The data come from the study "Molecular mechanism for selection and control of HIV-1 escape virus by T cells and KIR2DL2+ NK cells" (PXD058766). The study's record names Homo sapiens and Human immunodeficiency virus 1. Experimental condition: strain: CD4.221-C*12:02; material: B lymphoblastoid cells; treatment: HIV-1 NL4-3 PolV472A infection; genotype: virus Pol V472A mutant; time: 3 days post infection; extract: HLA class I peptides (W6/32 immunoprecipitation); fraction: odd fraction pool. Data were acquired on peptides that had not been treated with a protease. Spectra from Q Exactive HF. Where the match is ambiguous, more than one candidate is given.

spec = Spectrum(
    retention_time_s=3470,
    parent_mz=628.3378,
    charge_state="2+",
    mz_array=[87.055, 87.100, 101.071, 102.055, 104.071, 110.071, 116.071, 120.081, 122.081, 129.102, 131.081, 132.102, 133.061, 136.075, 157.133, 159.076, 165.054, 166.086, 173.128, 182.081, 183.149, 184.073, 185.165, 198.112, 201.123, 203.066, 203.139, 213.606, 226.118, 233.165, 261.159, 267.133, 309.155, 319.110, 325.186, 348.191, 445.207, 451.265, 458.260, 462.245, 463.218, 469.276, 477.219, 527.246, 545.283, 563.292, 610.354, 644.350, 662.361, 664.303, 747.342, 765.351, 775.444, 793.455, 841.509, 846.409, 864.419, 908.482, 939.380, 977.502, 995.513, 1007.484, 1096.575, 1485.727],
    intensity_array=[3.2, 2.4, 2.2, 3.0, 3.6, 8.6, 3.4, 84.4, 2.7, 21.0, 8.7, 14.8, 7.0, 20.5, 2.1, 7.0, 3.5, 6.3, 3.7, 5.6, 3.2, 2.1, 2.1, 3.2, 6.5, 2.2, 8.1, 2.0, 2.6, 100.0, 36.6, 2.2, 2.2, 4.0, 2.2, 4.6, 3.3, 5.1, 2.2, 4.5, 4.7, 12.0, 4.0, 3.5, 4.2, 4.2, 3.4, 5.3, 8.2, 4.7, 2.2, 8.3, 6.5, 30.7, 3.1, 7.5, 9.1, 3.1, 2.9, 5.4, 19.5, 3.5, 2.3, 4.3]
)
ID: FLSDPQVHTVL (prob. 0.99)
Mods: none
Molecular formula: C58H90N14O17
Mass error: +0.2 ppm
Intensity explained: 66%
Backbone bonds with an ion: 5 of 10
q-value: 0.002
Protein match: Cytoplasmic dynein 1 heavy chain 1 (DYNC1H1, Q14204)
Species: Homo sapiens
Precursor neutral mass: 1254.661 Da
Residues whose order the peaks leave open: F1-L2, P5-V7, H8-V10
Identified fragments: 101.07 imm. Q; 110.07 imm. H; 120.08 imm. F; 132.10 y1; 173.13 LS-28 internal; 201.12 LS internal; 203.07 SD internal; 226.12 PQ internal; 233.17 a2; 261.16 b2; 325.19 PQV internal; 348.19 b3; 445.21 b4-18; 451.27 y4-18; 462.25 PQVH internal; 463.22 b4; 469.28 y4; 563.29 PQVHT internal; 662.36 PQVHTV internal; 775.44 y7-18; 793.46 y7; 908.48 y8; 977.50 y9-18; 995.51 y9; 1007.48 b9-18